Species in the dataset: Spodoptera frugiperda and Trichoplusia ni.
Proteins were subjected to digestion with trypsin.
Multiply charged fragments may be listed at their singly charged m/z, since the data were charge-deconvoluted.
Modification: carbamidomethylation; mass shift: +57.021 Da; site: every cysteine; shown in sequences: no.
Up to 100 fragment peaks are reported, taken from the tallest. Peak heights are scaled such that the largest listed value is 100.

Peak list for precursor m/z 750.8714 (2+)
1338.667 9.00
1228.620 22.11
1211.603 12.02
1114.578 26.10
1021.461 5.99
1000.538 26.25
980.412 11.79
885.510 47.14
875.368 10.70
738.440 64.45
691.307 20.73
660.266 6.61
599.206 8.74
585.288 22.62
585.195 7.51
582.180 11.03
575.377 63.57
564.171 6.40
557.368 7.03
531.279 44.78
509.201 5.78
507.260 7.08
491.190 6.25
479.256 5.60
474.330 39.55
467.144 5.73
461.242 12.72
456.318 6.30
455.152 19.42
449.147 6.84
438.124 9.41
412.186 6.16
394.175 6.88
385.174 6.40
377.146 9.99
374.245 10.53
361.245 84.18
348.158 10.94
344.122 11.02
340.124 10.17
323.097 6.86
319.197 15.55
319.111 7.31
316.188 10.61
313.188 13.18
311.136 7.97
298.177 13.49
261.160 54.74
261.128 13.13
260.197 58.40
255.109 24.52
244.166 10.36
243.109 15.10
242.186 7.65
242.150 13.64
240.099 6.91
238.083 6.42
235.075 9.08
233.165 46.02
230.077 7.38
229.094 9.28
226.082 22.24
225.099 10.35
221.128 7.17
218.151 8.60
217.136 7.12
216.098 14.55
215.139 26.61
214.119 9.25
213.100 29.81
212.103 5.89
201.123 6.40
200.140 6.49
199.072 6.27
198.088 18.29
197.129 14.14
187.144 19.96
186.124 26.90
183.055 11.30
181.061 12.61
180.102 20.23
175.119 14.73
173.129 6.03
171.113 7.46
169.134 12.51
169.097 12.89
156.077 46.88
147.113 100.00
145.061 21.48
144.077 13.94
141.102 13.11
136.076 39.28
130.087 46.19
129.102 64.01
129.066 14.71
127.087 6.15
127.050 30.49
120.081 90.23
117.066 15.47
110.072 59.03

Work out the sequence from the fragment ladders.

The precursor appears at m/z 750.8714 with charge 2+; its neutral mass is 1499.728 Da.

y series, read from the C-terminus, starting from water plus a proton (19.018):
y1 147.113: +128.095 = K
y2 260.197: +113.084 = L/I
y3 361.245: +101.048 = T
y4 474.330: +113.085 = L/I
y5 575.377: +101.047 = T
y6 738.440: +163.063 = Y
y7 885.510: +147.070 = F
y8 1000.538: +115.028 = D
y9 1114.578: +114.040 = N
y10 1228.620: +114.042 = N
The last y ion falls 272.12 short of MH+, which corresponds to an unread stretch

Combined: {272.12}NNDFYTLTLK. These steps give only the mass of each gap. L stands for leucine or isoleucine, which have the same mass.

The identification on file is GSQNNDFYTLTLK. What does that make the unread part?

The gap of 272.12 is GSQ, calculated 272.112.
Peptide mass: 1499.726 Da (calculated).

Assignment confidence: almost certain
What each peak is:
147.113  y1
120.081  immonium F
361.245  y3
738.440  y6
129.102  y1-H2O
575.377  y5
260.197  y2
885.510  y7
130.087  y1-NH3
474.330  y4
136.076  immonium Y
127.050  b2-H2O
215.139  int(TL)
1000.538  y8
1114.578  y9
255.109  b3-H2O
1228.620  y10
145.061  b2
187.144  int(TL-CO)
198.088  int(SQ-H2O)
117.066  a2
243.109  int(QN)
216.098  int(SQ)
197.129  int(TL-H2O)
298.177  int(TLT-H2O)
1211.603  y10-NH3
344.122  int(NND)
316.188  int(TLT)
377.146  int(NDF)
229.094  int(NN)
1338.667  y11-H2O
599.206  b6-NH3
242.186  y2-H2O
230.077  int(ND)
557.368  y5-H2O
394.175  int(FYT-H2O)
456.318  y4-H2O
491.190  int(NNDF)
412.186  int(FYT)